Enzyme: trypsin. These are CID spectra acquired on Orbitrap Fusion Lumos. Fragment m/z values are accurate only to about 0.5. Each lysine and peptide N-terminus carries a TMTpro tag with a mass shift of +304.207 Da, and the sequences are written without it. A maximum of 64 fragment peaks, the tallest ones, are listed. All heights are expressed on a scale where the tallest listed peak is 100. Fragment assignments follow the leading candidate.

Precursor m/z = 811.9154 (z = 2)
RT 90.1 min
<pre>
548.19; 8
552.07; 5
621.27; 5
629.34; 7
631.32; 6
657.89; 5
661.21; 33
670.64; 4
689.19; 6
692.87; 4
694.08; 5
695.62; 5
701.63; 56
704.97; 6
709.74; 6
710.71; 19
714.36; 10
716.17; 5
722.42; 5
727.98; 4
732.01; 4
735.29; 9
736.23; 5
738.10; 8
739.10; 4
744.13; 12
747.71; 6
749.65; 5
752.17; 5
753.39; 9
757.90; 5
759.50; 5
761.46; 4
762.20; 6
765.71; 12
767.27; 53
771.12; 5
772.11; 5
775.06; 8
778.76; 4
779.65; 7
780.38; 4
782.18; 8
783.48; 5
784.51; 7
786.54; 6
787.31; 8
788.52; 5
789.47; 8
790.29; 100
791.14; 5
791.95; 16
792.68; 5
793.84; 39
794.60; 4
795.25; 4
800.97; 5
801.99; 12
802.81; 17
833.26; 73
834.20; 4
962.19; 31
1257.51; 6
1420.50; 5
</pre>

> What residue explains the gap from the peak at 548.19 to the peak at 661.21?
Subtraction gives 113.02, which matches the residue mass of leucine or isoleucine (L/I) (113.08).

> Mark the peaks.
548.19 is b3, 661.21 is b4, 790.29 is b5, 791.14 is b5 13C, 802.81 is prec-H2O 2+, 833.26 is y8, 834.20 is y8 13C, 962.19 is y9, 1257.51 is b10, 1420.50 is b11

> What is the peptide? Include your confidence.
DAGIEPGPDTYLA
Estimated confidence: 0.99